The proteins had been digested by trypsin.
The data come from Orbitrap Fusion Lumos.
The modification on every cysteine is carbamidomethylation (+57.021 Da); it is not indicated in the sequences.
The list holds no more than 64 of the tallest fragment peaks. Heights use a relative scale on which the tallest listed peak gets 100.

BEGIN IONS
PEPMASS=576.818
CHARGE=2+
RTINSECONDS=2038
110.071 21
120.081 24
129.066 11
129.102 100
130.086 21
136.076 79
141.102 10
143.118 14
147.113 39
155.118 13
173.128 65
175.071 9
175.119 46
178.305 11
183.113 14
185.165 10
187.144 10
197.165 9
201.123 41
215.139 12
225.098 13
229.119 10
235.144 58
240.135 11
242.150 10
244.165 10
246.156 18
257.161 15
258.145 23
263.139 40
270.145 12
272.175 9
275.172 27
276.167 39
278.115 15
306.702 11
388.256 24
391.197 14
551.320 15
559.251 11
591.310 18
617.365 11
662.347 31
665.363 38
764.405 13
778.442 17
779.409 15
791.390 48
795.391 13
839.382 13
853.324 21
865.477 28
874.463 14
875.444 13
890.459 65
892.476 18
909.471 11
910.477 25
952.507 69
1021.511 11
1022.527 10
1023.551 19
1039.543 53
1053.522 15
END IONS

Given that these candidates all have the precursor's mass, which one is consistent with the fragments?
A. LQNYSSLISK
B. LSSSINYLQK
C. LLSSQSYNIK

B. b and y ions with a match: 3 for A, 10 for B and 2 for C.

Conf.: 99%
Peak annotations: 129.102 y1-H2O, 136.076 imm(Y), 952.507 y8, 173.128 a2, 1039.543 y9, 201.123 b2, 147.113 y1, 665.363 y5, 865.477 y7, 275.172 y2, 388.256 y3, 258.145 y2-NH3, 130.086 y1-NH3, 778.442 y6, 257.161 y2-H2O, 551.320 y4, 183.113 b2-H2O, 391.197 internal INY, 270.145 b3-H2O, 1022.527 y9-NH3